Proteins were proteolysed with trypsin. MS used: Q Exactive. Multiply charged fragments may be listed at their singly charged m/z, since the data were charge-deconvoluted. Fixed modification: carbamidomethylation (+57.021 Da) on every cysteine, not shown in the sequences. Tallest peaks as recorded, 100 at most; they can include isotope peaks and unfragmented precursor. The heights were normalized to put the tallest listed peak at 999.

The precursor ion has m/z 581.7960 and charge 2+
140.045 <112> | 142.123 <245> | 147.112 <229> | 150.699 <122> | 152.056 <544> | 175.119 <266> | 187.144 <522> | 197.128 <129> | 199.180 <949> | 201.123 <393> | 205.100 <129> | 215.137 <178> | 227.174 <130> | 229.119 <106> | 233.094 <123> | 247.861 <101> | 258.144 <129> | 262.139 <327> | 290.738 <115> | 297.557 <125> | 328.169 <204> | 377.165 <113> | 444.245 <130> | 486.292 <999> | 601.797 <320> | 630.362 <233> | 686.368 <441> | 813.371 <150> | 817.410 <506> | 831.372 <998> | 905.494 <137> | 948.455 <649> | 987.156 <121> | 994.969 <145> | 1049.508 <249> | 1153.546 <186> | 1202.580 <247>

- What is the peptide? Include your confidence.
  1. ITMMAEPLEK | 99%

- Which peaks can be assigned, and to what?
  y4: 486.29
y8: 948.46
a2: 187.14
y7: 817.41
y6: 686.37
y9: 1049.51
y1: 147.11
b3-H2O: 328.17
b2: 215.14
y2-H2O: 258.14
b2-H2O: 197.13

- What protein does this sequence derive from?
  Tr-type G domain-containing protein (eftu-2, Q23463), residues 689 to 698 (other genes whose proteins hold it: 1).

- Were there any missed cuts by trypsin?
  The peptide contains none.